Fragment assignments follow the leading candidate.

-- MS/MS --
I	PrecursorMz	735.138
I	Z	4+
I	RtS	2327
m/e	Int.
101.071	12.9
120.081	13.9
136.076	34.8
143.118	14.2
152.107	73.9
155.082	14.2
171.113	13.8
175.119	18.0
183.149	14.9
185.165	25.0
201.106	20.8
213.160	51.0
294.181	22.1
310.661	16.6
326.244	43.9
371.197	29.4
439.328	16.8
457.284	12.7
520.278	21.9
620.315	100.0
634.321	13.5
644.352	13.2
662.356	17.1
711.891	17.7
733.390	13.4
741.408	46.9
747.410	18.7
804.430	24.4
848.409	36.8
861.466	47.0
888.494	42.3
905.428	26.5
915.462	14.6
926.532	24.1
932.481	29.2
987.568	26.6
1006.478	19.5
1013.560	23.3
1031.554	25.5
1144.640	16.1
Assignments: y1 +R 175.119, y5 620.315, y5 2+ 310.661, y7 +PM 848.409, y8 +G 905.428, y9 +T 1006.478, b2 +VA 171.113, b11 2+ 662.356, b12 2+ +V 711.891, b13 2+ +A 747.410, b15 2+ +LD 861.466, a2 143.118, Q immonium 101.071, Y immonium 136.076
Sequence: VAEETPHLIHK(cr)VALDPLTGPMPYQGR - fairly high, 90%
Formula: C133H209N35O38S; Matched intensity: 37%; Taxon: Escherichia coli; Neutral mass: 2936.523 Da

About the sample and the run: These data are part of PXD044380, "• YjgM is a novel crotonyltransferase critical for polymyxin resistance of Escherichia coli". Sample source (organism): Escherichia coli. Sample details: material: whole-cell protein; genotype: wild type; extract: crotonyl-lysine peptide enrichment. enzyme=trypsin. Fragmentation was carried out by HCD, with Q Exactive as the instrument.